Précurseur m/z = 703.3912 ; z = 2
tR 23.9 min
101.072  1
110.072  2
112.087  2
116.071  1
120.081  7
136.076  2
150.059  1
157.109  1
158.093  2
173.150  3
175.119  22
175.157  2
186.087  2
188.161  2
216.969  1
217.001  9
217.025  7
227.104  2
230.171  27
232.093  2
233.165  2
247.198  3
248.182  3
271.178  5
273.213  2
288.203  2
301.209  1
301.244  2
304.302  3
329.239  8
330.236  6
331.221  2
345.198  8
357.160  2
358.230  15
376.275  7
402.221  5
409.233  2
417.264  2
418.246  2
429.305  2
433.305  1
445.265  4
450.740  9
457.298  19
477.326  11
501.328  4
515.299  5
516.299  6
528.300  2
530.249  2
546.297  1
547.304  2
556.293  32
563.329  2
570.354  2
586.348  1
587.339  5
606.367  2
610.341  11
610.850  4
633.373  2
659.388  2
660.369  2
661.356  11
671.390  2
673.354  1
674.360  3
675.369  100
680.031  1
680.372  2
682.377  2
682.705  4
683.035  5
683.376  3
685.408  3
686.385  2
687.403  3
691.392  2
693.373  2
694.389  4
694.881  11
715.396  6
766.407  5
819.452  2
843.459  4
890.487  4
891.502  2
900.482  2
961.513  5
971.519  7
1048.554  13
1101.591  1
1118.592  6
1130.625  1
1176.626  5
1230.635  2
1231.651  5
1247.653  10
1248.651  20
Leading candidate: (+229.16)-QSAAQQGAFLR
How sure: 0.99
Chemical formula: C58[13C]4H101N18[15N]O18
Precursor error: +0.1 ppm
Bonds covered: 10 of 10
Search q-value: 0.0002
Source protein: Trafficking protein particle complex subunit 8 (Trappc8, F1M9W9)
Residues: 641-651
Order taken from the database: none
Assignments: 101.07 [Imm-Q], 112.09 [Imm-R-NH3], 120.08 [Imm-F], 157.11 [y1-H2O], 158.09 [y1-NH3], 175.12 [y1], 230.17 [whole tag], 271.18 [y2-NH3], 288.20 [y2], 330.24 [a1], 358.23 [b1], 417.26 [a2], 418.25 [y3-NH3], 445.27 [b2], 516.30 [b3], 546.30 [y5-NH3], 563.33 [y5], 587.34 [b4], 674.36 [y6-NH3], 687.40 [a5], 691.39 [y6], 694.39 [prec-H2O 2+], 694.88 [prec-NH3 2+], 715.40 [b5], 819.45 [y7], 843.46 [b6], 890.49 [y8], 900.48 [b7], 961.51 [y9], 971.52 [b8], 1048.55 [y10], 1118.59 [b9], 1231.65 [b10]

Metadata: The analysed material came from Rattus norvegicus. Experimental condition: material: adenohypophysis; multiplexed conditions: negative control and GnRH (gonadorelin) treated. Protein cleavage by trypsin. Precursors were fragmented using HCD; instrument: Q Exactive HF.